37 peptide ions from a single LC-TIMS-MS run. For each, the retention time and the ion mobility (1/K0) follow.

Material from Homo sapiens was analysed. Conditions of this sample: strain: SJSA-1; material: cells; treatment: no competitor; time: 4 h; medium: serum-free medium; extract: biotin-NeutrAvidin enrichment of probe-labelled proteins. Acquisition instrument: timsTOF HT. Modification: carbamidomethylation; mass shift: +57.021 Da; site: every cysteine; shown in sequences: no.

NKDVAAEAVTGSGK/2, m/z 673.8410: 4.1 min, 1/K0 0.969
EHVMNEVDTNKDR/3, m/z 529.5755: 3.9 min, 1/K0 0.873
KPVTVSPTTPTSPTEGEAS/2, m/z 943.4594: 7.0 min, 1/K0 1.151
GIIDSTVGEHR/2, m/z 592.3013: 7.6 min, 1/K0 0.958
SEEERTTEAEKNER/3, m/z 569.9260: 2.1 min, 1/K0 0.861
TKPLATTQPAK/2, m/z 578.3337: 3.1 min, 1/K0 0.918
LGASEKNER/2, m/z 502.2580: 1.9 min, 1/K0 0.882
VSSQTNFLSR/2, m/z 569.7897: 8.1 min, 1/K0 0.924
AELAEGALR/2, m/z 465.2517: 7.2 min, 1/K0 0.853
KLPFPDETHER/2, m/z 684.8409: 7.5 min, 1/K0 1.020
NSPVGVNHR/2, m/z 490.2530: 2.7 min, 1/K0 0.862
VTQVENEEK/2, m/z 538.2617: 2.7 min, 1/K0 0.896
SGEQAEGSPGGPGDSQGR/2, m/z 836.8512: 2.8 min, 1/K0 1.042
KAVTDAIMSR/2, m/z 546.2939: 6.9 min, 1/K0 0.913
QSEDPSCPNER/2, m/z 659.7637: 2.7 min, 1/K0 0.926
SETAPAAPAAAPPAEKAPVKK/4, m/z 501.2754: 4.9 min, 1/K0 0.897
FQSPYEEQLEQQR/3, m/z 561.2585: 9.5 min, 1/K0 0.888
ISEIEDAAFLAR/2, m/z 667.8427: 14.3 min, 1/K0 0.972
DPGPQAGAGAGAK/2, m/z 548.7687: 2.4 min, 1/K0 0.884
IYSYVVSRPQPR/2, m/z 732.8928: 7.7 min, 1/K0 1.106
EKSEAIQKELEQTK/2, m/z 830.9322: 5.8 min, 1/K0 1.140
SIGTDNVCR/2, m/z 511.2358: 4.3 min, 1/K0 0.884
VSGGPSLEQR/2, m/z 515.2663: 4.6 min, 1/K0 0.893
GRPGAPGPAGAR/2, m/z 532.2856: 2.7 min, 1/K0 0.868
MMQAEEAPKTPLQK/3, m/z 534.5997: 7.3 min, 1/K0 0.927
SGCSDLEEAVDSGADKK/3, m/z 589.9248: 7.7 min, 1/K0 0.911
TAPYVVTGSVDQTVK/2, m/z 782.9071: 9.6 min, 1/K0 1.125
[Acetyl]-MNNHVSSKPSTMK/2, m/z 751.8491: 4.4 min, 1/K0 1.059
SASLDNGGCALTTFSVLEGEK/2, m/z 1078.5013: 16.9 min, 1/K0 1.241
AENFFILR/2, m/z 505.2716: 15.8 min, 1/K0 0.879
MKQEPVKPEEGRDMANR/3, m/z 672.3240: 4.0 min, 1/K0 0.913
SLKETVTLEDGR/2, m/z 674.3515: 7.4 min, 1/K0 1.000
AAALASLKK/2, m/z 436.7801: 4.7 min, 1/K0 0.859
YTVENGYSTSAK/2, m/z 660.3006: 5.2 min, 1/K0 0.966
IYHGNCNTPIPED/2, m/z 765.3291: 7.4 min, 1/K0 1.026
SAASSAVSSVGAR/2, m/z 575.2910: 5.3 min, 1/K0 0.951
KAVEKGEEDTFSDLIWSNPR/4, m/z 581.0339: 14.2 min, 1/K0 0.918